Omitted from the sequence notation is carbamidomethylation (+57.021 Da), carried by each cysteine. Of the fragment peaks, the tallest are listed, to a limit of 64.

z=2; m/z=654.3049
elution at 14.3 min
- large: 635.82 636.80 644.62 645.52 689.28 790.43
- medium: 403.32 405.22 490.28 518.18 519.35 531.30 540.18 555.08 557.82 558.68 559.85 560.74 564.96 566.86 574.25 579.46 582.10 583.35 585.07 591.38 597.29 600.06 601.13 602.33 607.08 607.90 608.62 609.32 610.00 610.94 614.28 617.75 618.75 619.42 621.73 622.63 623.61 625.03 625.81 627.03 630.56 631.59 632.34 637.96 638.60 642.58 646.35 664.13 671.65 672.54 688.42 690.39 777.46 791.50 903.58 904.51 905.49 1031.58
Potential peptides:
1. M(ox)EQITSAQNNR (confidence 99%)
Calculated monoisotopic mass: 1306.5936 Da; Precursor mass error: +1.3 ppm; Share of listed intensity explained: 33%; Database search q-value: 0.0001; Measured neutral mass: 1306.595 Da; Order not shown by the fragments: M1-E2, N9-R11
Annotation: 403.32 y3, 405.22 b3, 490.28 a4, 518.18 b4, 519.35 b4 isotope, 531.30 y4, 602.33 y5, 619.42 b5, 688.42 b6-H2O, 689.28 y6, 690.39 y6 isotope, 777.46 b7, 790.43 y7, 791.50 y7 isotope, 903.58 y8, 904.51 y8 isotope, 905.49 b8, 1031.58 y9

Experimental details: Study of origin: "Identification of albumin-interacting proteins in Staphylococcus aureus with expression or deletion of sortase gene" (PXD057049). Organism(s): Staphylococcus aureus. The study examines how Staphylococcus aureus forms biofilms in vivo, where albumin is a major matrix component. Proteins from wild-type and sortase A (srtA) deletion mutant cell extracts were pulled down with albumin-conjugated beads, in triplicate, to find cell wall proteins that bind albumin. Recorded for this sample: genotype: srtA deletion; treatment: albumin bait; extract: albumin pull-down. Proteolysis: trypsin. MS instrument: LTQ Orbitrap Elite | fragmentation: CID. Low-resolution MS/MS; allow 0.5 m/z on fragment masses.